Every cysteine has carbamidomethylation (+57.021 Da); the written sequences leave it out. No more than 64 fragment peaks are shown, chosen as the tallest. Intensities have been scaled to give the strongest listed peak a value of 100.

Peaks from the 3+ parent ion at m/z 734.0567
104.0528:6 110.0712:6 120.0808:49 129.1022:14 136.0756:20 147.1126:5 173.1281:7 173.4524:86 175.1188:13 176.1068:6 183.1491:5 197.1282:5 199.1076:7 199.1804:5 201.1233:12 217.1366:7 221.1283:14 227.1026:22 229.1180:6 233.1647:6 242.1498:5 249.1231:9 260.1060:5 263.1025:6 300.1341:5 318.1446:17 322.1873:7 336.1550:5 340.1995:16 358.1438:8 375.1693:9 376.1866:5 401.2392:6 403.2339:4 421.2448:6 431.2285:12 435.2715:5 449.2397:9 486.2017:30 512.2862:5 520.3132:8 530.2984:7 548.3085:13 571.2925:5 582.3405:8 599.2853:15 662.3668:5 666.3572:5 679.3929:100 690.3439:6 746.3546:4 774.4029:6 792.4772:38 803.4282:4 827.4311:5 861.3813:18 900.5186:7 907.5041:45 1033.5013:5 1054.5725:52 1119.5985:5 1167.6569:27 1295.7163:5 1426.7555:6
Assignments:
m/z 175.12: y1 +R
m/z 322.19: y2 +F
m/z 435.27: y3 +I
m/z 582.34: y4 +F
m/z 679.39: y5 +P
m/z 340.20: y5²⁺
m/z 792.48: y6 +L
m/z 907.50: y7 +D
m/z 1054.57: y8 +F
m/z 1167.66: y9 +L
m/z 1295.72: y10 +Q
m/z 1426.76: y11 +M
m/z 249.12: b2 +FT
m/z 336.16: b3 +S
m/z 449.24: b4 +I
m/z 548.31: b5 +V
m/z 774.40: b7 +PE
m/z 1033.50: b9 +MQ
m/z 662.37: y5-NH3
m/z 318.14: b3-H2O
m/z 431.23: b4-H2O
m/z 530.30: b5-H2O
m/z 221.13: a2
m/z 421.24: a4
m/z 520.31: a5
m/z 173.13: SI-CO internal
m/z 197.13: VP internal
m/z 199.11: PE-CO internal
m/z 201.12: SI internal
m/z 227.10: PE internal
m/z 229.12: DL internal
m/z 242.15: QL internal
m/z 260.11: MQ internal
m/z 263.10: FD internal
m/z 358.14: PEM internal
m/z 376.19: LFD internal
m/z 401.24: TSIV internal
m/z 486.20: PEMQ internal
m/z 599.29: PEMQL internal
m/z 746.35: PEMQLF internal
m/z 104.05: M immonium
m/z 120.08: F immonium
Possible identities:
* FTSIVPEMQLFDLPFIFR, leaning
* FTSIVPEMQLFDLPFLFR, doubtful
Leucine and isoleucine cannot be told apart here.

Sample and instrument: The study's record names Sulfurospirillum multivorans and Sulfurospirillum cavolei NBRC 109482. Experimental condition: material: cells; extract: crude extract, short SDS gel cleanup. The protein sample was treated with trypsin for digestion. The mass spectrometer used was Orbitrap Fusion, with HCD as the fragmentation method.